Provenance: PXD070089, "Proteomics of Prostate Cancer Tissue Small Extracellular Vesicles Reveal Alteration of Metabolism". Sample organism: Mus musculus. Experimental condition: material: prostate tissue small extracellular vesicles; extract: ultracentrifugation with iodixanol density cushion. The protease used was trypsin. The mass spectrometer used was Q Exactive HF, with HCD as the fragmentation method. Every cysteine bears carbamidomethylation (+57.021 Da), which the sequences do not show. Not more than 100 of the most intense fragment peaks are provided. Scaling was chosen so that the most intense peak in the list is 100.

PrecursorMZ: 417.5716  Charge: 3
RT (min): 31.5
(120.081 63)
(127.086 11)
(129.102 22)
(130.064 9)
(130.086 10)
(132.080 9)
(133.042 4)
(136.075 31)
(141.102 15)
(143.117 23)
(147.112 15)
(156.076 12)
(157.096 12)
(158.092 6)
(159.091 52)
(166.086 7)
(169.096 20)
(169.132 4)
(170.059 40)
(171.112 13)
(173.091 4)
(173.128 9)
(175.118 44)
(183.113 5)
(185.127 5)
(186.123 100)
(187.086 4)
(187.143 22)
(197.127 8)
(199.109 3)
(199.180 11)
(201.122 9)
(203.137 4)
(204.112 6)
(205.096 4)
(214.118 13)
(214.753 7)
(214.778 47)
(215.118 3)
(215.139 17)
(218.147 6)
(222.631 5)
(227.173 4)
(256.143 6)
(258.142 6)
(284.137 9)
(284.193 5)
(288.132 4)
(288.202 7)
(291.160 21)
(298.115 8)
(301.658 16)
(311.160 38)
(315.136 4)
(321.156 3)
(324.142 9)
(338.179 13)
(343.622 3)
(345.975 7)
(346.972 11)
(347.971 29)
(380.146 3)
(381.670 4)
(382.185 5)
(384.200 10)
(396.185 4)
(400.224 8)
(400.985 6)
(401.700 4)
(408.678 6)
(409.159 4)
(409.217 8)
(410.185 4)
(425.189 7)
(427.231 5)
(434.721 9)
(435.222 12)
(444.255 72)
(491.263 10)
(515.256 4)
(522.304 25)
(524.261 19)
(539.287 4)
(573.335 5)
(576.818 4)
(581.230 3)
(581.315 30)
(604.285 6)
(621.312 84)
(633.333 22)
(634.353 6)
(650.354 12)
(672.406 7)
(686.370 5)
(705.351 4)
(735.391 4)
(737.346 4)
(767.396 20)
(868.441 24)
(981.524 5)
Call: VGIITWHPTAR
Assignment confidence: 0.99
Mods: none
Monoisotopic mass: 1249.6931 Da
Mass error: -0.1 ppm
Intensity explained: 26%
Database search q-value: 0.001
Protein's organism: Mus musculus
Observed mass: 1249.693 Da
Ions assigned: 129.102 -> a2+, 157.096 -> b2+, 158.092 -> y1-NH3+, 159.091 -> imm. W, 175.118 -> y1+, 214.118 -> y4-NH3++, 222.631 -> y4++, 291.160 -> y5++, 384.200 -> y6++, 425.189 -> int TWH, 427.231 -> y4-NH3+, 434.721 -> y7++, 444.255 -> y4+, 491.263 -> y8++, 581.315 -> y5+, 767.396 -> y6+, 868.441 -> y7+, 981.524 -> y8+